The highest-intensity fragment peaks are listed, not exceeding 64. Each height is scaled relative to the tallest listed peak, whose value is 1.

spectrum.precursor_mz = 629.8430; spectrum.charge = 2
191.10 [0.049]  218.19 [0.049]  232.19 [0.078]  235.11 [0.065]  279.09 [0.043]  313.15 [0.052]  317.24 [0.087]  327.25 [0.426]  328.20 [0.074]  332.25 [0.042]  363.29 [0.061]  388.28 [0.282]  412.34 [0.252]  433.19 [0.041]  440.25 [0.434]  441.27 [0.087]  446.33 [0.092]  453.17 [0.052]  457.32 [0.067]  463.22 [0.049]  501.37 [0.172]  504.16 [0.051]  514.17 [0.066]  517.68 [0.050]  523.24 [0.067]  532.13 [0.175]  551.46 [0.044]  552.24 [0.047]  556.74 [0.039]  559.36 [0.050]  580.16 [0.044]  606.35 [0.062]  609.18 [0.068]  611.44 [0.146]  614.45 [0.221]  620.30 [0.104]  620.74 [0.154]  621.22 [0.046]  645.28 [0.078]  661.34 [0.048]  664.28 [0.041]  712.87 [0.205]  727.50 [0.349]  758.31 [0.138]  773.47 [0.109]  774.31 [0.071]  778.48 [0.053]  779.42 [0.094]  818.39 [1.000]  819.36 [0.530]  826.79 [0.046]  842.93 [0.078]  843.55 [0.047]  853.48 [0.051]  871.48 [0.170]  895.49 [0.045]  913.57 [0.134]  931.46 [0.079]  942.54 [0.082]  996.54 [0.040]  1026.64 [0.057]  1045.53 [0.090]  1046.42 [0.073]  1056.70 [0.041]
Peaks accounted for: y2 = 218.19, y3 = 317.24, y4 = 388.28, b4 = 433.19, y5 = 501.37, a5 = 504.16, b5-H2O = 514.17, b5 = 532.13, y6 = 614.45, precursor-H2O^2 = 620.74, b6 = 645.28, y7 = 727.50, b7 = 758.31, b8-H2O = 853.48, b8 = 871.48, b9 = 942.54, y10 = 1056.70
Peptide: SDDDVLLLAVAK
Posterior probability: 99%
Chemical formula: C55H95N13O20
Theoretical neutral mass: 1257.6816 Da
From protein: Uncharacterized protein (AB1Y20_009101, A0AB34K402)
Location: 554-565
Organism: Prymnesium parvum
Residues whose order the peaks leave open: S1-D2, A11-K12

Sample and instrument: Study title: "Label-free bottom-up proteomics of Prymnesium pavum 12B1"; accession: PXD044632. Source species: Prymnesium parvum. Experimental condition: strain: 12B1; material: lyophilized cell pellet; extract: tryptic peptides (urea/SDS lysate). Cleaved with trypsin. Instrument: Orbitrap Fusion, CID. Low-resolution MS/MS; allow 0.5 m/z on fragment masses.